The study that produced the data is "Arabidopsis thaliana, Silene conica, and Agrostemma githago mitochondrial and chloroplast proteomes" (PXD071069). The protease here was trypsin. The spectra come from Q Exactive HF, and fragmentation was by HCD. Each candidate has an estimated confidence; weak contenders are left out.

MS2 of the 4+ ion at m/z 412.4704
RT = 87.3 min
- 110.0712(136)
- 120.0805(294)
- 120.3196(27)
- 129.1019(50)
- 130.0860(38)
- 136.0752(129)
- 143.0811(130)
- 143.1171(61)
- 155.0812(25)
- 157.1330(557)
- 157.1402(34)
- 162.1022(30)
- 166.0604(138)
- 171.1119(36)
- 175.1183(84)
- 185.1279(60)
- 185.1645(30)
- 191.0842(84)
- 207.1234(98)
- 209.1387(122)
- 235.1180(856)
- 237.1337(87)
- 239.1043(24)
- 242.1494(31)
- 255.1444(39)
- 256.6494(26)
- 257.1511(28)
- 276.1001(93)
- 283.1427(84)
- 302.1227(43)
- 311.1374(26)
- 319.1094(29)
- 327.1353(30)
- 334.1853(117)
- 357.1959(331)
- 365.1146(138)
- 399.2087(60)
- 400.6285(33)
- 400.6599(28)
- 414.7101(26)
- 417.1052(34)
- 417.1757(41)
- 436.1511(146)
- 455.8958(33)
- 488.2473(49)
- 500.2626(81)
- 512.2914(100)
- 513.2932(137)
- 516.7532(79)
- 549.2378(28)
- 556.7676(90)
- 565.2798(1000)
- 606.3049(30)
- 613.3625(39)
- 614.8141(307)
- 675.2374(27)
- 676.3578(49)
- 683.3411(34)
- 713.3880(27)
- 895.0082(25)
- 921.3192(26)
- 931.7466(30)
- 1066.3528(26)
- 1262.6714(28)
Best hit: AIPHVPGFDGRPMPR (confidence 0.99)
Modified residues: none
Formula: C74H115N23O18S
Intensity explained: 68%
Bond coverage: 10 of 14
Peak identities:
ion	m/z
y10++	565.2798
int(PH)	235.1180
a2+	157.1330
y6++	357.1959
y11++	614.8141
F immonium	120.0805
H immonium	110.0712
int(HV-CO)	209.1387
int(PHV)	334.1853
int(PH-CO)	207.1234
y10-NH3++	556.7676
int(HV)	237.1337
y1+	175.1183
y4+	500.2626
y9++	516.7532
b2+	185.1279
y8++	488.2473
int(PGFD)	417.1757
y2-NH3+	255.1444
y12++	683.3411
y12+++	455.8958
y11-NH3++	606.3049
y6+	713.3880
y7++	414.7101
int(PG)	155.0812